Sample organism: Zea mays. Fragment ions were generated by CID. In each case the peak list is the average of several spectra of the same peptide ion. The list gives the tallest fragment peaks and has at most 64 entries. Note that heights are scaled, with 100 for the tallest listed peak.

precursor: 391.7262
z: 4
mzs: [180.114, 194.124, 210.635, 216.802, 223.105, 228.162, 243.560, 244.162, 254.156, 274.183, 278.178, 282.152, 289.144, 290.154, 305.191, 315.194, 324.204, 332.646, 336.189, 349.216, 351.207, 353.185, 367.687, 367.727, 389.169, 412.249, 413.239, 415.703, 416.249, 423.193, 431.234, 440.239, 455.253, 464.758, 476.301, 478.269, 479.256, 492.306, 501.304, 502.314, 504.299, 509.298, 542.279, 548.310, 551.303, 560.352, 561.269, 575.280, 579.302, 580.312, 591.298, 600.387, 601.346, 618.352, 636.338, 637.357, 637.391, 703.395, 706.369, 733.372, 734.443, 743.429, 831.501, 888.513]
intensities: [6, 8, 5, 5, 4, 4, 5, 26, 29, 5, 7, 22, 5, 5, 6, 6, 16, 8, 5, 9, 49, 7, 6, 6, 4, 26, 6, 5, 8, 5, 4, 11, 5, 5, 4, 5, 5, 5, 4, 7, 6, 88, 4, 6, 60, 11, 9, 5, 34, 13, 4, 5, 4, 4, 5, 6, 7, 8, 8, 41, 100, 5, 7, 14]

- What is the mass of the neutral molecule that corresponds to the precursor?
  A neutral mass of 1562.876 Da follows from (m/z − 1.00728) × 4.

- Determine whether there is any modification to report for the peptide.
  Negative.

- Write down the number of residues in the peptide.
  Its length is 15 residues.

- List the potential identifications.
    PRPPMPGPPKPPAPK (99%)

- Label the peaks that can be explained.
  244.16: y2
315.19: y3
412.25: y4
509.30: y5
637.39: y6
734.44: y7
367.73: y7^2
831.50: y8
416.25: y8^2
888.51: y9
254.16: b2
351.21: b3
579.30: b5
290.15: b5^2
733.37: b7
431.23: b4-17
551.30: a5
423.19: internal PPMP
580.31: b5 13C